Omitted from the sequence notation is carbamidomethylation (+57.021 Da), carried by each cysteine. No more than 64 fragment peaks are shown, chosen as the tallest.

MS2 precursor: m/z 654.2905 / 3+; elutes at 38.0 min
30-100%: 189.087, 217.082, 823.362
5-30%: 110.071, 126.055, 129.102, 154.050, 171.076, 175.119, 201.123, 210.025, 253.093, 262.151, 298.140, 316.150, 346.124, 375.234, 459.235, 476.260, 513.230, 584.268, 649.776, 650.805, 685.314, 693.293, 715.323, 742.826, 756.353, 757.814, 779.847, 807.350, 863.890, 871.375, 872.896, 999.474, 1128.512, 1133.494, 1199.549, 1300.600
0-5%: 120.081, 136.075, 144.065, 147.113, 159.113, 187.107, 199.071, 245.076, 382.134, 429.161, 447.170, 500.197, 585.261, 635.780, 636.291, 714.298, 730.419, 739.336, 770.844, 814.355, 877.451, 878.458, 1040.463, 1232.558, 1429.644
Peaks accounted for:
mz,ion
513.230,y4
584.268,y5 +A
685.314,y6 +T
756.353,y7 +A
871.375,y8 +D
999.474,y9 +K
1128.512,y10 +E
1199.549,y11 +A
1300.600,y12 +T
650.805,y12²⁺
1429.644,y13 +E
715.323,y13²⁺
779.847,y14²⁺ +E
823.362,y15²⁺ +S
872.896,y16²⁺ +V
217.082,b2 +SE
316.150,b3 +V
770.844,y14-H2O²⁺
814.355,y15-H2O²⁺
863.890,y16-H2O²⁺
199.071,b2-H2O
298.140,b3-H2O
189.087,a2
159.113,int. VS-CO
187.107,int. VS
245.076,int. DE
253.093,int. HD
346.124,int. SEE
382.134,int. HDE
447.170,int. SEET
110.071,immonium H
Proposed peptides: {"SEVSEETAEKDATAHDEL": "very strong"}
Modifications: none; Mass error: -2.5 ppm; Matched intensity: 66%; Cleavages seen: 13 of 17; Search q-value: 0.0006; Order taken from the database: S1-E2, H15-L18

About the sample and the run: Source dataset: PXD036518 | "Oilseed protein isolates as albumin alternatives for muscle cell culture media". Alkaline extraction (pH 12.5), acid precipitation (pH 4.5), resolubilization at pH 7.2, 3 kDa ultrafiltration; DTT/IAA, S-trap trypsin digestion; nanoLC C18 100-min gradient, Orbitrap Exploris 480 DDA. Experimental condition: organism: Brassica napus; material: rapeseed protein isolate; extract: alkaline extraction, acid precipitation, soluble at pH 7.2, ultrafiltration 3 kDa. The protein sample was treated with trypsin for digestion. Instrument: Orbitrap Exploris 480, HCD.